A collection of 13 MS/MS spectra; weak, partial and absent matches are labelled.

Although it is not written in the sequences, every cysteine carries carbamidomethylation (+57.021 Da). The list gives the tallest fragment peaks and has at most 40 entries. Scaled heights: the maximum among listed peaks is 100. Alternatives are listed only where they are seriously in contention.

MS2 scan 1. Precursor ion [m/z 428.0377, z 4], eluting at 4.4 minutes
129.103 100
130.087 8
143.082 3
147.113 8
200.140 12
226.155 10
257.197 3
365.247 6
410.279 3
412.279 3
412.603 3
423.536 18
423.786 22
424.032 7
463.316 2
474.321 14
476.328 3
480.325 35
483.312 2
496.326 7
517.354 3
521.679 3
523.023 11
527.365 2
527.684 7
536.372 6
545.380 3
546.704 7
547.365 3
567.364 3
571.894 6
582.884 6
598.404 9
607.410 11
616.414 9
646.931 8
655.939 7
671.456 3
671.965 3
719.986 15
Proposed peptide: AAKPKAAKAKKAAAKKK, almost certain
Precursor mass error: +1.0 ppm | From protein: Histone H1.5 (H1-5, P16401) | Organism: Homo sapiens | Observed mass: 1708.122 Da | Residues whose order the peaks leave open: K8-K10, A14-K16
Peak assignments: {"147.113": "y1", "545.380": "y5", "616.414": "y6", "536.372": "y10²⁺", "571.894": "y11²⁺", "607.410": "y12²⁺", "671.456": "y13²⁺", "719.986": "y14²⁺", "480.325": "y14³⁺", "523.023": "y15³⁺", "546.704": "y16³⁺", "410.279": "y16⁴⁺", "143.082": "b2", "496.326": "b5", "567.364": "b6", "483.312": "b10²⁺", "547.365": "b11²⁺", "365.247": "b11³⁺", "582.884": "b12²⁺", "412.603": "b13³⁺", "521.679": "b16³⁺", "129.103": "y1-H2O", "130.087": "y1-NH3", "257.197": "y2-H2O", "423.536": "parent-H2O⁴⁺", "423.786": "parent-NH3⁴⁺", "200.140": "int AK", "226.155": "int KP"}

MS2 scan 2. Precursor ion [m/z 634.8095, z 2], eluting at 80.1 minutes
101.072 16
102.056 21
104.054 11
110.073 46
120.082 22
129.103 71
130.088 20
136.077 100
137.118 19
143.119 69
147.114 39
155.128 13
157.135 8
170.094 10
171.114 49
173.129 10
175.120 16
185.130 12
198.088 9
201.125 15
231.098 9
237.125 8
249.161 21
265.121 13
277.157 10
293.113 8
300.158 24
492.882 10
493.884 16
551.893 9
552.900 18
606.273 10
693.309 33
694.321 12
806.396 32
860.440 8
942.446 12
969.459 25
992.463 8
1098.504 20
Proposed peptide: AVQ(deam)YLSSQDEK, almost certain
Precursor mass error: +8.8 ppm | From protein: Plakophilin-1 (PKP1, Q13835) | Organism: Homo sapiens | Observed mass: 1267.604 Da | Residues whose order the peaks leave open: A1-V2, S7-E10
Peak assignments: {"147.114": "y1", "606.273": "y5", "693.309": "y6", "806.396": "y7", "969.459": "y8", "1098.504": "y9", "171.114": "b2", "300.158": "b3", "129.103": "y1-H2O", "130.088": "y1-NH3", "143.119": "a2", "173.129": "int LS-CO", "201.125": "int LS", "249.161": "int YL-CO", "265.121": "int Q(deam)Y-CO", "277.157": "int YL", "293.113": "int Q(deam)Y", "101.072": "imm Q", "102.056": "imm E", "136.077": "imm Y"}

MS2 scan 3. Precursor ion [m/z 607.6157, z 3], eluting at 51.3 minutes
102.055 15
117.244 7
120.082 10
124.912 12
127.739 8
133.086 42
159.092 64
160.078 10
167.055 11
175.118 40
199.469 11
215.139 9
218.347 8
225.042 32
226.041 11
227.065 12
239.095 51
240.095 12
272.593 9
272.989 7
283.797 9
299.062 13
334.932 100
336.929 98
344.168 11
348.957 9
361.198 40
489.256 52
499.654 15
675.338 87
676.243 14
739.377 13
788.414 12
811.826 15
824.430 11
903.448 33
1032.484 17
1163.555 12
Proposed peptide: MTDQEAIQ(deam)DLWQWR, highly likely
Precursor mass error: +2.9 ppm | From protein: Nucleophosmin (NPM1, P06748) | Organism: Homo sapiens | Observed mass: 1819.825 Da | Residues whose order the peaks leave open: M1-I7
Peak assignments: {"175.118": "y1", "361.198": "y2", "489.256": "y3", "675.338": "y4", "788.414": "y5", "903.448": "y6", "1032.484": "y7", "344.168": "y2-NH3", "102.055": "imm E", "159.092": "imm W"}

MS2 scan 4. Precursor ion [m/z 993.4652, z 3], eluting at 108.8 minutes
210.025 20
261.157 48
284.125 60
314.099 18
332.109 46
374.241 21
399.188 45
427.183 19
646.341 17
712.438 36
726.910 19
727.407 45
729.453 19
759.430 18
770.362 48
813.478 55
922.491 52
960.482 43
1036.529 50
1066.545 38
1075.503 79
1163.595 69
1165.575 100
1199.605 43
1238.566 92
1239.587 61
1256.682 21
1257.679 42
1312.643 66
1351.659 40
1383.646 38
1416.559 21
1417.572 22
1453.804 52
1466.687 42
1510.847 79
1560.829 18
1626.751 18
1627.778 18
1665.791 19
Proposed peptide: DESYRPIVDYIDAQFENYLQEELK at M+1, more likely than not; else DESYRPIVDYIDAQ(deam)FENYLQEELK, less likely
From protein: Septin-8 (SEPTIN8, Q92599) | Organism: Homo sapiens | Observed mass: 2977.374 Da (M+1 peak)
Peak assignments for the first candidate: {"646.341": "y5", "759.430": "y6", "922.491": "y7", "1036.529": "y8", "1165.575": "y9", "1312.643": "y10", "1626.751": "y13", "332.109": "b3", "960.482": "b8", "1075.503": "b9", "1238.566": "b10", "1351.659": "b11", "1466.687": "b12", "1665.791": "b14", "314.099": "b3-H2O"}

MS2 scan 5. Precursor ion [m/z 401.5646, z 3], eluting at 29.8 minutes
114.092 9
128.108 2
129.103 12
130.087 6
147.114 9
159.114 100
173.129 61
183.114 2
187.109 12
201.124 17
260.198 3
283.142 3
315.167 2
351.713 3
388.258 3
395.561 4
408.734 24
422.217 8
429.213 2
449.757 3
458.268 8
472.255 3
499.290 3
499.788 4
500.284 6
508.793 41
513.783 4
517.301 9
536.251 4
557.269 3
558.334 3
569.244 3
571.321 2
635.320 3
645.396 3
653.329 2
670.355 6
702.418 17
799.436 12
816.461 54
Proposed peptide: SVTVNGKEQLK, almost certain
Precursor mass error: +4.4 ppm | From protein: DnaJ homolog subfamily B member 8 (DNAJB8, Q8NHS0) | Organism: Homo sapiens | Observed mass: 1201.672 Da | Residues whose order the peaks leave open: S1-V2
Peak assignments: {"147.114": "y1", "260.198": "y2", "388.258": "y3", "517.301": "y4", "645.396": "y5", "702.418": "y6", "351.713": "y6²⁺", "816.461": "y7", "408.734": "y7²⁺", "458.268": "y8²⁺", "508.793": "y9²⁺", "187.109": "b2", "129.103": "y1-H2O", "130.087": "y1-NH3", "499.290": "y4-H2O", "799.436": "y7-NH3", "449.757": "y8-NH3²⁺", "499.788": "y9-H2O²⁺", "500.284": "y9-NH3²⁺", "159.114": "a2", "395.561": "parent-H2O³⁺", "173.129": "int VT-CO", "183.114": "int VT-H2O", "201.124": "int VT", "315.167": "int TVN", "429.213": "int NGKE"}

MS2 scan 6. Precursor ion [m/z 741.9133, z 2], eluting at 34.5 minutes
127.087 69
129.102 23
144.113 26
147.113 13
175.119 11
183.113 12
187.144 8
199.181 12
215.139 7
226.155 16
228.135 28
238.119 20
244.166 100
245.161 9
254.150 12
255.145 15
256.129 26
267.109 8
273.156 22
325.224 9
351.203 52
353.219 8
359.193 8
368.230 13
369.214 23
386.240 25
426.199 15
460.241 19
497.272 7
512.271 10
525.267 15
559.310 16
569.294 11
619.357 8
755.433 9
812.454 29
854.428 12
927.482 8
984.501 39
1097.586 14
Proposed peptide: (carb)-KTLLGDGPVVTDPK, highly likely
Precursor mass error: +2.1 ppm | From protein: Rho GDP-dissociation inhibitor 2 (ARHGDIB, P52566) | Organism: Homo sapiens | Observed mass: 1481.812 Da | Residues whose order the peaks leave open: K1-T2, P8-V9
Peak assignments: {"147.113": "y1", "244.166": "y2", "359.193": "y3", "460.241": "y4", "559.310": "y5", "755.433": "y7", "812.454": "y8", "927.482": "y9", "984.501": "y10", "1097.586": "y11", "273.156": "b2", "386.240": "b3", "129.102": "y1-H2O", "226.155": "y2-H2O", "255.145": "b2-H2O", "256.129": "b2-NH3", "368.230": "b3-H2O", "369.214": "b3-NH3", "144.113": "a1", "245.161": "a2", "187.144": "int TL-CO", "215.139": "int TL", "254.150": "int GPV", "353.219": "int GPVV", "512.271": "int PVVTD"}

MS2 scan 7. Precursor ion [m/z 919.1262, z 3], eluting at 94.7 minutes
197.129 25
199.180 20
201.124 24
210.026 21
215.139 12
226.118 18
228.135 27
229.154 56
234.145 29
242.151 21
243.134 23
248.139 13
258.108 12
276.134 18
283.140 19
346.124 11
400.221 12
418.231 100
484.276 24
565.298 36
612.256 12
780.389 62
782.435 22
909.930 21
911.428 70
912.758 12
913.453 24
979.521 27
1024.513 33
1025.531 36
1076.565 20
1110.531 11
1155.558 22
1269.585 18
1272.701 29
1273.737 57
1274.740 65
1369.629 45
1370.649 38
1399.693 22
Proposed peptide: LLQELNATQFNITDEIMSQFPSSK at M+1, highly likely
From protein: Transforming growth factor beta-1-induced transcript 1 protein (TGFB1I1, O43294) | Organism: Homo sapiens | Observed mass: 2754.357 Da (M+1 peak) | Residues whose order the peaks leave open: L1-E4, L5-A7, T8-I12, T13-E15, S18-Q19, P21-S22, S23-K24
Peak assignments: {"234.145": "y2", "418.231": "y4", "565.298": "y5", "780.389": "y7", "911.428": "y8", "1024.513": "y9", "1369.629": "y12", "484.276": "b4", "782.435": "b7", "400.221": "y4-H2O", "199.180": "a2", "346.124": "int TDE"}

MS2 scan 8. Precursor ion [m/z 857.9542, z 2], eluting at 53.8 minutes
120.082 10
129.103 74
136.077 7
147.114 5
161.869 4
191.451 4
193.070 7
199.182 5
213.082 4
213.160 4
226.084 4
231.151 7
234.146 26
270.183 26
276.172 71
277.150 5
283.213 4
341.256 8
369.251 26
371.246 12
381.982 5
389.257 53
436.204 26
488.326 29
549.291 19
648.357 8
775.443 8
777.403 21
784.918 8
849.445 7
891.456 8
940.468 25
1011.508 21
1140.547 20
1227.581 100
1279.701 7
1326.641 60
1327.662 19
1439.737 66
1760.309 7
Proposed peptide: FKLVSEAYEVLSDSK, almost certain
Precursor mass error: +6.6 ppm | From protein: DnaJ homolog subfamily B member 8 (DNAJB8, Q8NHS0) | Organism: Homo sapiens | Observed mass: 1713.894 Da | Residues whose order the peaks leave open: F1-K2, S12-D13
Peak assignments: {"147.114": "y1", "234.146": "y2", "436.204": "y4", "549.291": "y5", "648.357": "y6", "777.403": "y7", "940.468": "y8", "1011.508": "y9", "1140.547": "y10", "1227.581": "y11", "1326.641": "y12", "1439.737": "y13", "276.172": "b2", "389.257": "b3", "488.326": "b4", "775.443": "b7", "1279.701": "b11", "129.103": "y1-H2O", "371.246": "b3-H2O", "849.445": "parent-NH3²⁺", "213.160": "int LV", "341.256": "int KLV", "120.082": "imm F", "136.077": "imm Y"}

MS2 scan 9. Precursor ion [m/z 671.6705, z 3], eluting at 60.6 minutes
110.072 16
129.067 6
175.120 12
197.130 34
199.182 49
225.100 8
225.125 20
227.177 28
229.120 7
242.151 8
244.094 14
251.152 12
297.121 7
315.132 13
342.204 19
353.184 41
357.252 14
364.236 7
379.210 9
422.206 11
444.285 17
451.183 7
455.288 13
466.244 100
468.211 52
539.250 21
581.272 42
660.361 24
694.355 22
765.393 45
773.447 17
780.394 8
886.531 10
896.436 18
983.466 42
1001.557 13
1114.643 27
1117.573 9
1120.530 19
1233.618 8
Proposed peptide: (pyro)-QLQDAQILHSMAIDSGFR, almost certain
Precursor mass error: +5.5 ppm | From protein: tRNA wybutosine-synthesizing protein 3 homolog (TYW3, Q6IPR3) | Organism: Homo sapiens | Observed mass: 2011.990 Da | Residues whose order the peaks leave open: Q1-L2, Q6-I7, G16-F17
Peak assignments: {"175.120": "y1", "379.210": "y3", "466.244": "y4", "581.272": "y5", "694.355": "y6", "765.393": "y7", "896.436": "y8", "983.466": "y9", "1120.530": "y10", "1233.618": "y11", "225.125": "b2", "353.184": "b3", "468.211": "b4", "539.250": "b5", "780.394": "b7", "1117.573": "b10", "451.183": "b4-NH3", "197.130": "a2", "199.182": "int IL-CO", "225.100": "int HS", "227.177": "int IL", "229.120": "int ID", "242.151": "int LQ", "244.094": "int QD", "251.152": "int LH", "315.132": "int QDA", "364.236": "int ILH", "110.072": "imm H"}

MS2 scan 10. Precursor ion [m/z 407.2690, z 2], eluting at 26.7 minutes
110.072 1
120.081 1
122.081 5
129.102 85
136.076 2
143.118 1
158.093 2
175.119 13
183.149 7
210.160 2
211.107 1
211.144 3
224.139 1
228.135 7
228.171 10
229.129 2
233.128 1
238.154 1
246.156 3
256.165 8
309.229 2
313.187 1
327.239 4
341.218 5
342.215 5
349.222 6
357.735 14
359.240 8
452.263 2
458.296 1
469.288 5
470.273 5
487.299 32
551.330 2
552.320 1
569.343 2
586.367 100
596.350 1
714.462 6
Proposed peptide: VKVQLAR, almost certain
Precursor mass error: +0.3 ppm | From protein: Transcription factor E2F8 (E2F8, A0AVK6) | Organism: Homo sapiens | Observed mass: 812.523 Da | Residues whose order the peaks leave open: none
Peak assignments: {"175.119": "y1", "246.156": "y2", "359.240": "y3", "487.299": "y4", "586.367": "y5", "714.462": "y6", "357.735": "y6²⁺", "228.171": "b2", "327.239": "b3", "158.093": "y1-NH3", "229.129": "y2-NH3", "342.215": "y3-NH3", "469.288": "y4-H2O", "470.273": "y4-NH3", "569.343": "y5-NH3", "349.222": "y6-NH3²⁺", "210.160": "b2-H2O", "211.144": "b2-NH3", "309.229": "b3-H2O", "228.135": "int VQ", "313.187": "int QLA", "341.218": "int VQL"}

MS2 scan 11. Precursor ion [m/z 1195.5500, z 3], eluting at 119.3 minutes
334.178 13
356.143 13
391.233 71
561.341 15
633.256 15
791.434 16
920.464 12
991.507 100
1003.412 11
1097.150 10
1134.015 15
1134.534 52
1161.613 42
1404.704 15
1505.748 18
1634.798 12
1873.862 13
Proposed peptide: GYILDTDQNPAEPEEYNETDQGIAETEGLFPK at M+1, highly likely
From protein: Hemogen (HEMGN, Q9BXL5) | Organism: Homo sapiens | Observed mass: 3583.628 Da (M+1 peak) | Residues whose order the peaks leave open: G1-I3, L4-E12, P13-N17, D20-Q21, G22-I23, T26-E27, G28-L29, F30-K32
Peak assignments: {"391.233": "y3", "561.341": "y5", "791.434": "y7", "920.464": "y8", "991.507": "y9", "1161.613": "y11", "1404.704": "y13", "1505.748": "y14", "1634.798": "y15", "1134.015": "y20²⁺", "334.178": "b3", "356.143": "int EPE"}

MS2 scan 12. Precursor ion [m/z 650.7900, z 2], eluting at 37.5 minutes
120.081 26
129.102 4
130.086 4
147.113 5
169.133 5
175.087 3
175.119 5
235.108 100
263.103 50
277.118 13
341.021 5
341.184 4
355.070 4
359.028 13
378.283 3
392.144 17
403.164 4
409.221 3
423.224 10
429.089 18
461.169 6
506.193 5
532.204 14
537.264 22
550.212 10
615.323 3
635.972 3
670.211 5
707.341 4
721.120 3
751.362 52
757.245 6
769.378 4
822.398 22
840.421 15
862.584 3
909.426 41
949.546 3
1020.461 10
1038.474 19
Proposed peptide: DFESAVN(deam)NFEK, highly likely
Precursor mass error: +2.7 ppm | From protein: Outer dynein arm-docking complex subunit 4 (ODAD4, Q96NG3) | Organism: Homo sapiens | Observed mass: 1299.565 Da | Residues whose order the peaks leave open: D1-F2, V6-N7, F9-E10
Peak assignments: {"147.113": "y1", "423.224": "y3", "537.264": "y4", "751.362": "y6", "822.398": "y7", "909.426": "y8", "1038.474": "y9", "263.103": "b2", "392.144": "b3", "550.212": "b5", "129.102": "y1-H2O", "130.086": "y1-NH3", "1020.461": "y9-H2O", "461.169": "b4-H2O", "532.204": "b5-H2O", "235.108": "a2", "277.118": "int FE", "120.081": "imm F"}

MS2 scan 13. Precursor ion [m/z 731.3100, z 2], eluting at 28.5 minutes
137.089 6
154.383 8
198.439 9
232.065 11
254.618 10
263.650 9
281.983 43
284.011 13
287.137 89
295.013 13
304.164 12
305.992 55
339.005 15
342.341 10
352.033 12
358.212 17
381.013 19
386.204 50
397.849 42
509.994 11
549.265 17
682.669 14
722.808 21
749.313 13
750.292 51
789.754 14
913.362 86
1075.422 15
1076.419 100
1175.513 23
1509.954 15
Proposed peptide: TGQVYYN(deam)TDDER, highly likely
Precursor mass error: -0.1 ppm | From protein: Grainyhead-like protein 2 homolog (GRHL2, Q6ISB3) | Organism: Homo sapiens | Observed mass: 1460.605 Da | Residues whose order the peaks leave open: T1-Q3, N7-D10, E11-R12
Peak assignments: {"304.164": "y2", "750.292": "y6", "913.362": "y7", "1076.419": "y8", "287.137": "b3", "386.204": "b4", "549.265": "b5", "358.212": "a4", "722.808": "parent-NH3²⁺"}

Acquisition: Sample organism: Homo sapiens. The peptides come from proteins digested with trypsin. The spectra were recorded with HCD fragmentation.